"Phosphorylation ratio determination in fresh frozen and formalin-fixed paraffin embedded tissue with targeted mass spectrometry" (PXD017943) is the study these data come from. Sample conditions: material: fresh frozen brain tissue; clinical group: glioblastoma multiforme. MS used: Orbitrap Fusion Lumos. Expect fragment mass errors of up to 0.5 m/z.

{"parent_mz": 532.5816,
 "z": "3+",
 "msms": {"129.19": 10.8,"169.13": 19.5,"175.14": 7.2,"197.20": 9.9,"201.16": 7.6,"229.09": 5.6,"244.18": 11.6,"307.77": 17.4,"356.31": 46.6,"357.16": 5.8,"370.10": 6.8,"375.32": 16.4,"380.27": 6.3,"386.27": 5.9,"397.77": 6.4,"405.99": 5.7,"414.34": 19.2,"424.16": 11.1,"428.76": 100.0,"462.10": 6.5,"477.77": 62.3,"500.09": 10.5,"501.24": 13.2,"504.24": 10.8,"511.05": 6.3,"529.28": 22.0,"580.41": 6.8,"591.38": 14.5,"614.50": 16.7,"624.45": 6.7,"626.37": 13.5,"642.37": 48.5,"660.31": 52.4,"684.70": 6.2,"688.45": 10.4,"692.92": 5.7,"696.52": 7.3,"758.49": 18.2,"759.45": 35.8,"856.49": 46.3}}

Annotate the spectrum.
175.14: y1 +R
375.32: y3 +AE
504.24: y4 +E
591.38: y5 +S
758.49: y6 +S(ph)
477.77: y8^2 +PV
684.70: y12^2
229.09: b2 +LD
529.28: b5 +KDG
642.37: b6 +I
660.31: y6-H3PO4
759.45: y7-H3PO4
856.49: y8-H3PO4
692.92: y13-H3PO4^2
624.45: b6-H2O
201.16: a2
501.24: a5
614.50: a6
428.76: y8-H3PO4^2 or y7^2
500.09: parent-H3PO4^3

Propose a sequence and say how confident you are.
  LDKDGIPVS(ph)SEAER: high, 90%
  LDKDGIPVSS(ph)EAER: very low, 10%
The fragments leave the site open.

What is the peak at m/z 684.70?
You are looking at y12^2 at m/z 684.70, which corresponds to the last 12 residues (KDGIPVSSEAER), charge 2+.

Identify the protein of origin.
Endoplasmic reticulum-Golgi intermediate compartment protein 3 (ERGIC3, Q9Y282), residues 108 to 121.

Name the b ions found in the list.
b2, b5 and b6.